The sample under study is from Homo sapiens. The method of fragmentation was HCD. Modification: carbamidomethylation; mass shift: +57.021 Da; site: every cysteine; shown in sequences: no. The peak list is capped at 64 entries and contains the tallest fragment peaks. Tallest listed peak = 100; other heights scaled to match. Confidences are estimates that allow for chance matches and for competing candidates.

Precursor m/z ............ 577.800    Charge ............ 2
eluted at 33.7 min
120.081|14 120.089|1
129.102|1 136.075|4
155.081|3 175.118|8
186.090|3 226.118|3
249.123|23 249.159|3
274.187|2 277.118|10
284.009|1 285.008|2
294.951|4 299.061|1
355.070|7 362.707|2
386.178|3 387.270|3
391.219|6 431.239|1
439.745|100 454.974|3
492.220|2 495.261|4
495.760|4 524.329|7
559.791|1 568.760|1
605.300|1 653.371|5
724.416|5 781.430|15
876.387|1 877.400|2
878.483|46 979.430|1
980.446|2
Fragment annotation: y1 = 175.118 | y2 = 274.187 | y3 = 387.270 | y4 = 524.329 | y5 = 653.371 | y6 = 724.416 | y6++ = 362.707 | y7 = 781.430 | y7++ = 391.219 | y8 = 878.483 | y8++ = 439.745 | b2 = 277.118 | y9-H2O++ = 495.261 | a2 = 249.123 | int(PG) = 155.081 | int(PGA) = 226.118 | int(PGAEH) = 492.220 | int(PGAEHI) = 605.300 | imm(F) = 120.081 | y9-H2O++ M+1 = 495.760
Putative IDs:
* FEPGAEHIVR (very high)
Formula: C52H79N15O15
Calculated mass: 1153.5880 Da
Protein match: Neural cell adhesion molecule L1-like protein (CHL1, O00533)
Precursor neutral mass: 1153.585 Da